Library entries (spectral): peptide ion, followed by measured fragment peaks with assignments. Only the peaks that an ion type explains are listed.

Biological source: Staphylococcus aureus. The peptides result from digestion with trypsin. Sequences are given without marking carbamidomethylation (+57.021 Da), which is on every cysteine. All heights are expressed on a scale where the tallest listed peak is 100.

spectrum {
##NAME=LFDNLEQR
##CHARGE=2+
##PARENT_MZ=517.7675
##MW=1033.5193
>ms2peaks
84.045 [2] <immonium E-H2O>
86.097 [100] <immonium L/I>
87.056 [2] <immonium N>
88.040 [1] <immonium D>
101.071 [2] <immonium Q>
120.081 [66] <immonium F>
175.119 [11] <y1>
200.139 [1] <internal NL-CO>
228.135 [2] <internal NL>
230.078 [3] <internal DN>
233.165 [64] <a2>
235.107 [3] <internal FD-CO>
258.107 [1] <internal EQ>
261.159 [14] <b2>
263.102 [4] <internal FD>
286.151 [3] <y2-NH3>
303.178 [15] <y2>
343.162 [3] <internal DNL>
376.186 [3] <b3>
377.146 [3] <internal FDN>
414.209 [1] <y3-H2O>
415.192 [1] <y3-NH3>
432.220 [16] <y3>
461.229 [1] <y7++>
472.208 [1] <internal DNLE>
473.202 [1] <b4-NH3>
545.305 [7] <y4>
642.320 [2] <y5-NH3>
659.348 [25] <y5>
756.366 [2] <y6-H2O>
757.347 [7] <y6-NH3>
774.375 [65] <y6>
904.420 [2] <y7-NH3>
921.443 [22] <y7>
}
Conf.: firm, 99%

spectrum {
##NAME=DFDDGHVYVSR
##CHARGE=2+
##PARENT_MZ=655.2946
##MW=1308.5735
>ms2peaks
110.072 [29] <immonium H>
120.081 [33] <immonium F>
136.076 [19] <immonium Y>
175.119 [35] <y1>
195.088 [19] <internal GH>
235.109 [100] <a2>
263.103 [23] <b2>
361.220 [22] <y3>
378.131 [21] <b3>
380.710 [28] <y6++>
466.733 [29] <y8++>
524.280 [80] <y4>
597.778 [27] <y10++>
623.356 [84] <y5>
646.294 [24] <precursor-H2O++>
659.241 [30] <a6>
687.242 [39] <b6>
760.404 [22] <y6>
817.430 [28] <y7>
1047.483 [47] <y9>
}
Conf.: firm, 99%